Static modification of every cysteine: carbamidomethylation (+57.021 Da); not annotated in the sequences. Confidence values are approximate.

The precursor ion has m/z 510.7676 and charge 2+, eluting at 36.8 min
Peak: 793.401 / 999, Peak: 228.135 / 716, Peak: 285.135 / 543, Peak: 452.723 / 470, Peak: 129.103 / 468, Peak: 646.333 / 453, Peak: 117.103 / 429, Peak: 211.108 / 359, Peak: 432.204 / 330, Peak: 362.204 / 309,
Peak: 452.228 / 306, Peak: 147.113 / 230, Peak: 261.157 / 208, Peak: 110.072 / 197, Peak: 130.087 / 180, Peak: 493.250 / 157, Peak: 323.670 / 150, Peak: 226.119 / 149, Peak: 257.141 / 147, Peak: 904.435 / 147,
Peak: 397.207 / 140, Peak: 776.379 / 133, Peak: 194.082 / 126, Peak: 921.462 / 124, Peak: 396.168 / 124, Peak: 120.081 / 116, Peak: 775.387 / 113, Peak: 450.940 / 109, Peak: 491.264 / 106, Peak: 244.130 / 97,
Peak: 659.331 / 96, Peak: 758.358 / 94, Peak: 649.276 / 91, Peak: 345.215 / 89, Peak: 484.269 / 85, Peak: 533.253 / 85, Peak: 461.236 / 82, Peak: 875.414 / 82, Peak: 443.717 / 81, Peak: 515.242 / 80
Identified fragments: {"y1 +K": 147.113, "y2 +N": 261.157, "y3 +T": 362.204, "y5 +HF": 646.333, "y5++": 323.670, "y6 +F": 793.401, "y6++": 397.207, "y7 +Q": 921.462, "y7++": 461.236, "b2 +VQ": 228.135, "b5 +FHF": 659.331, "y1-H2O": 129.103, "y1-NH3": 130.087, "y2-NH3": 244.130, "y4-H2O": 491.264, "y6-H2O": 775.387, "y6-NH3": 776.379, "y7-NH3": 904.435, "y7-H2O++": 452.228, "y7-NH3++": 452.723, "b2-NH3": 211.108, "int FH-CO": 257.141, "int FH": 285.135, "int FHF": 432.204, "int FHFT": 533.253, "immonium H": 110.072, "immonium F": 120.081}
Plausible peptides:
* VQFHFTNK (prob. 99%)
Calculated monoisotopic mass: 1019.5189 Da
Intensity explained: 81%
Backbone bonds with an ion: 6 of 7
Protein: Mediator of RNA polymerase II transcription subunit 25 (MED25, Q71SY5)
Order not fixed by the main ion series: H4-F5

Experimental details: The sample material stems from Homo sapiens. Tandem mass spectra were obtained by HCD.